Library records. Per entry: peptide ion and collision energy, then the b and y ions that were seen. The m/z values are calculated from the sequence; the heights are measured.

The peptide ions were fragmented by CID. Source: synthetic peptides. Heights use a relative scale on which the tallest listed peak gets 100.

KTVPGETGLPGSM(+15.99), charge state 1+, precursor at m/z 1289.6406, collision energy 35
• {407.16, 12.0} (y4)
• {520.24, 1.0} (y5)
• {612.34, 5.0} (b6)
• {678.31, 2.0} (y7)
• {713.38, 4.0} (b7)
• {770.40, 3.0} (b8)
• {883.49, 100.0} (b9)
• {961.43, 66.0} (y10)
• {980.54, 3.0} (b10)
• {1037.56, 4.0} (b11)
• {1060.50, 8.0} (y11)
• {1124.59, 18.0} (b12)
• {1161.55, 4.0} (y12)

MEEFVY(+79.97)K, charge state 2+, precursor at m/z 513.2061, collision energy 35
• {261.09, 53.0} (b2)
• {383.16, 3.0} (y5++)
• {390.13, 45.0} (b3)
• {447.69, 2.0} (y6++)
• {489.21, 31.0} (y3)
• {537.20, 8.0} (b4)
• {636.27, 55.0} (b5)
• {765.32, 100.0} (y5)
• {879.30, 3.0} (b6)
• {894.36, 26.0} (y6)

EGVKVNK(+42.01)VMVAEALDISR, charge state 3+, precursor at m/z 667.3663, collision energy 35
• {245.63, 2.0} (y4++)
• {257.16, 1.0} (b5++)
• {262.15, 15.0} (y2)
• {286.14, 2.0} (b3)
• {302.18, 2.0} (y5++)
• {314.18, 1.0} (b6++)
• {375.24, 18.0} (y3)
• {399.23, 5.0} (b7++)
• {402.22, 1.0} (y7++)
• {414.23, 4.0} (b4)
• {437.74, 4.0} (y8++)
• {448.76, 12.0} (b8++)
• {487.27, 5.0} (y9++)
• {490.26, 78.0} (y4)
• {513.30, 5.0} (b5)
• {514.28, 31.0} (b9++)
• {552.79, 11.0} (y10++)
• {563.82, 51.0} (b10++)
• {599.34, 43.0} (b11++)
• {602.32, 3.0} (y11++)
• {603.35, 68.0} (y5)
• {627.35, 5.0} (b6)
• {674.38, 30.0} (y6)
• {687.38, 3.0} (y12++)
• {699.38, 100.0} (b13++)
• {744.40, 4.0} (y13++)
• {755.92, 91.0} (b14++)
• {793.93, 39.0} (y14++)
• {797.45, 8.0} (b7)
• {803.43, 53.0} (y7)
• {813.43, 48.0} (b15++)
• {869.97, 66.0} (b16++)
• {874.46, 48.0} (y8)
• {896.52, 12.0} (b8)
• {907.51, 2.0} (y16++)
• {913.49, 62.0} (b17++)
• {936.02, 1.0} (y17++)
• {973.53, 18.0} (y9)
• {1027.56, 10.0} (b9)
• {1104.57, 12.0} (y10)
• {1126.63, 6.0} (b10)
• {1197.67, 2.0} (b11)

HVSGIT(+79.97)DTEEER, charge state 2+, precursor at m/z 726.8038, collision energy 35
• {237.13, 61.0} (b2)
• {304.16, 23.0} (y2)
• {324.17, 12.0} (b3)
• {338.15, 3.0} (b6++)
• {381.19, 14.0} (b4)
• {389.66, 5.0} (y6++)
• {395.66, 7.0} (b7++)
• {433.20, 12.0} (y3)
• {446.18, 8.0} (b8++)
• {480.17, 4.0} (y7++)
• {494.27, 31.0} (b5)
• {510.71, 23.0} (b9++)
• {536.71, 14.0} (y8++)
• {562.25, 55.0} (y4)
• {565.22, 12.0} (y9++)
• {575.23, 9.0} (b10++)
• {608.74, 21.0} (y10++)
• {639.75, 25.0} (b11++)
• {658.27, 21.0} (y11++)
• {663.29, 96.0} (y5)
• {675.29, 6.0} (b6)
• {778.32, 62.0} (y6)
• {790.31, 53.0} (b7)
• {891.36, 10.0} (b8)
• {959.34, 22.0} (y7)
• {1020.40, 12.0} (b9)
• {1072.42, 6.0} (y8)
• {1129.44, 12.0} (y9)
• {1149.45, 10.0} (b10)
• {1216.47, 100.0} (y10)
• {1278.49, 6.0} (b11)
• {1315.54, 4.0} (y11)

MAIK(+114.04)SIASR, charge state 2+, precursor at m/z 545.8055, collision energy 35
• {175.12, 8.0} (y1)
• {203.08, 11.0} (b2)
• {262.15, 15.0} (y2)
• {316.17, 10.0} (b3)
• {333.19, 26.0} (y3)
• {388.22, 12.0} (y6++)
• {444.77, 100.0} (y7++)
• {446.27, 14.0} (y4)
• {480.29, 13.0} (y8++)
• {533.30, 58.0} (y5)
• {558.31, 19.0} (b4)
• {645.34, 6.0} (b5)
• {758.42, 12.0} (b6)
• {775.44, 43.0} (y6)
• {829.46, 13.0} (b7)
• {888.53, 12.0} (y7)
• {916.49, 5.0} (b8)
• {959.56, 4.0} (y8)

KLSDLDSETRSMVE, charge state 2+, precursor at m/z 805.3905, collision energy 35
• {242.19, 2.0} (b2)
• {247.13, 1.0} (y2)
• {329.22, 4.0} (b3)
• {380.20, 2.0} (b7++)
• {426.20, 3.0} (y7++)
• {444.25, 14.0} (b4)
• {444.72, 4.0} (b8++)
• {465.20, 2.0} (y4)
• {527.23, 2.0} (y9++)
• {557.33, 5.0} (b5)
• {573.29, 6.0} (b10++)
• {583.77, 3.0} (y10++)
• {616.81, 4.0} (b11++)
• {621.30, 6.0} (y5)
• {641.28, 2.0} (y11++)
• {672.36, 37.0} (b6)
• {682.33, 39.0} (b12++)
• {722.35, 40.0} (y6)
• {731.86, 100.0} (b13++)
• {741.34, 14.0} (y13++)
• {759.39, 3.0} (b7)
• {851.39, 8.0} (y7)
• {888.43, 13.0} (b8)
• {938.42, 54.0} (y8)
• {989.48, 3.0} (b9)
• {1053.45, 32.0} (y9)
• {1145.58, 7.0} (b10)
• {1166.54, 36.0} (y10)
• {1232.61, 2.0} (b11)
• {1281.56, 10.0} (y11)
• {1363.65, 4.0} (b12)
• {1368.59, 35.0} (y12)
• {1481.68, 16.0} (y13)

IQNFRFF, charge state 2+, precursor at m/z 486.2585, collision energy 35
• {166.09, 15.0} (y1)
• {242.15, 34.0} (b2)
• {313.15, 13.0} (y2)
• {356.19, 5.0} (b3)
• {365.69, 2.0} (y5++)
• {403.72, 19.0} (b6++)
• {429.72, 15.0} (y6++)
• {469.26, 26.0} (y3)
• {503.26, 2.0} (b4)
• {616.32, 10.0} (y4)
• {659.36, 9.0} (b5)
• {730.37, 100.0} (y5)
• {806.43, 14.0} (b6)
• {858.43, 7.0} (y6)

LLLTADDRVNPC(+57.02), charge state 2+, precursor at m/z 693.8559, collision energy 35
• {227.18, 3.0} (b2)
• {276.10, 57.0} (y2)
• {340.26, 2.0} (b3)
• {390.14, 9.0} (y3)
• {441.31, 2.0} (b4)
• {512.34, 3.0} (b5)
• {556.31, 3.0} (b10++)
• {580.77, 13.0} (y10++)
• {604.84, 5.0} (b11++)
• {627.37, 2.0} (b6)
• {645.31, 2.0} (y5)
• {760.34, 4.0} (y6)
• {875.37, 11.0} (y7)
• {898.50, 4.0} (b8)
• {946.40, 9.0} (y8)
• {997.57, 19.0} (b9)
• {1047.45, 12.0} (y9)
• {1111.61, 100.0} (b10)
• {1160.54, 6.0} (y10)

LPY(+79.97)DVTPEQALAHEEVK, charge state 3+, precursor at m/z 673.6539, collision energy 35
• {246.18, 16.9} (y2)
• {321.17, 1.3} (y5++)
• {356.68, 5.2} (y6++)
• {375.22, 2.6} (y3)
• {413.23, 6.5} (y7++)
• {448.75, 5.2} (y8++)
• {454.17, 1.3} (b3)
• {504.27, 18.2} (y4)
• {512.77, 5.2} (y9++)
• {569.20, 7.8} (b4)
• {625.82, 26.0} (y11++)
• {641.33, 29.9} (y5)
• {712.36, 35.1} (y6)
• {725.88, 3.9} (y13++)
• {758.35, 9.1} (b13++)
• {769.32, 39.0} (b6)
• {783.39, 3.9} (y14++)
• {822.87, 6.5} (b14++)
• {825.45, 26.0} (y7)
• {866.37, 1.3} (b7)
• {887.39, 100.0} (b15++)
• {896.48, 24.7} (y8)
• {904.91, 20.8} (y15++)
• {936.92, 19.5} (b16++)
• {953.44, 6.5} (y16++)
• {995.41, 11.7} (b8)
• {1024.54, 6.5} (y9)
• {1123.47, 3.9} (b9)
• {1153.58, 1.3} (y10)
• {1194.51, 9.1} (b10)
• {1250.64, 2.6} (y11)
• {1307.59, 1.3} (b11)
• {1378.63, 2.6} (b12)

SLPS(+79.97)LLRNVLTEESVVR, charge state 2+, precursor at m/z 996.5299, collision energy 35
• {373.26, 3.0} (y3)
• {460.29, 11.0} (y4)
• {530.78, 1.0} (b9++)
• {573.31, 2.0} (y10++)
• {589.33, 8.0} (y5)
• {651.36, 6.0} (y11++)
• {691.34, 2.0} (b6)
• {702.37, 3.0} (b12++)
• {707.90, 11.0} (y12++)
• {718.37, 5.0} (y6)
• {764.45, 18.0} (y13++)
• {766.89, 7.0} (b13++)
• {810.41, 3.0} (b14++)
• {819.42, 13.0} (y7)
• {847.44, 62.0} (b7)
• {847.95, 100.0} (y14++)
• {859.94, 2.0} (b15++)
• {896.47, 35.0} (y15++)
• {909.47, 7.0} (b16++)
• {932.50, 19.0} (y8)
• {953.01, 8.0} (y16++)
• {1031.57, 3.0} (y9)
• {1060.56, 6.0} (b9)
• {1145.62, 7.0} (y10)
• {1173.64, 5.0} (b10)
• {1274.69, 2.0} (b11)
• {1301.72, 1.0} (y11)
• {1403.73, 2.0} (b12)
• {1532.77, 2.0} (b13)
• {1817.94, 4.0} (b16)